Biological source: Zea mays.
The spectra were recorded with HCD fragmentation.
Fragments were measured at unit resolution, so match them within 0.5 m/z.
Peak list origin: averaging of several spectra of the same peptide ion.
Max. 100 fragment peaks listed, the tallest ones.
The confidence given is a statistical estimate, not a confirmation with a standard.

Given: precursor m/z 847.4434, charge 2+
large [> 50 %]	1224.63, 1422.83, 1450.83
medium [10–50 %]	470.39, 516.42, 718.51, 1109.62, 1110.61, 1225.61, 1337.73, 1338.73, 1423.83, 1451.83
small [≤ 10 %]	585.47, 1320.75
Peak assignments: y4 at 470.39, b4 at 516.42, b6 at 718.51, b9 at 1109.62, b10 at 1224.63, b11 at 1337.73, b12 at 1450.83, b11-17 at 1320.75, a12 at 1422.83, b9 iso1 at 1110.61, b10 iso1 at 1225.61, b11 iso1 at 1338.73, b12 iso1 at 1451.83
Rank 1: RVFISDEFDDLLPK 0.90
Theoretical neutral mass: 1692.8723 Da